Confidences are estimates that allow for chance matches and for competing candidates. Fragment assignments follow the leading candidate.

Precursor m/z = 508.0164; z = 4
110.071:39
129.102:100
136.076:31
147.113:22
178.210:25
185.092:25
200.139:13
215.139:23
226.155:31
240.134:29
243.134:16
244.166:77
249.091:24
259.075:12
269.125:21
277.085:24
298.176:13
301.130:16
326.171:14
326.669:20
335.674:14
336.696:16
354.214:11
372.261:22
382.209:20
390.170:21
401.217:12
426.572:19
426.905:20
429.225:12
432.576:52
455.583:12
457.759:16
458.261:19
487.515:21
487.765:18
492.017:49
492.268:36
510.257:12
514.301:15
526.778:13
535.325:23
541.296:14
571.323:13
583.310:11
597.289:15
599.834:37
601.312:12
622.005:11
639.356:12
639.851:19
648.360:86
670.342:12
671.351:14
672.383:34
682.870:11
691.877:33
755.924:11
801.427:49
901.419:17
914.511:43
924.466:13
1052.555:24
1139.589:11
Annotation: 147.113 (y1 +K), 244.166 (y2 +P), 372.261 (y3 +K), 535.325 (y4 +Y), 672.383 (y5 +H), 336.696 (y5++), 801.427 (y6 +E), 401.217 (y6++), 914.511 (y7 +I), 457.759 (y7++), 514.301 (y8++ +I), 571.323 (y9++ +N), 599.834 (y10++ +G), 648.360 (y11++ +P), 432.576 (y11+++), 691.877 (y12++ +S), 755.924 (y13++ +K), 277.085 (b2 +M[Oxidation]E), 390.170 (b3 +L), 129.102 (y1-H2O), 226.155 (y2-H2O), 639.356 (y11-H2O++), 639.851 (y11-NH3++), 682.870 (y12-H2O++), 259.075 (b2-H2O), 326.171 (b3-CH4SO), 583.310 (b5-CH4SO), 670.342 (b6-CH4SO), 249.091 (a2), 492.017 (parent-CH4SO++++), 185.092 (internal-SP), 215.139 (internal-EL-CO), 243.134 (internal-EL), 269.125 (internal-PGN), 301.130 (internal-HY), 382.209 (internal-PGNI), 429.225 (internal-HYK), 458.261 (internal-LEKS), 110.071 (immonium H), 136.076 (immonium Y), 492.268 (parent-CH4SO++++ isotope)
ID: M[Oxidation]ELEKSPGNIIEHYKPK, probability 0.99
Mods: oxidation on M1 | Elemental formula: C90H145N23O28S | Mass error: +0.7 ppm | Share of listed intensity explained: 76% | Stretches of unproven order: M1-E2

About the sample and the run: Sample: Borreliella burgdorferi. Sample conditions: run type: fraction series; strain: B31-5A4; extract: total proteome, high pH reversed-phase fractionation; fraction: fraction 4.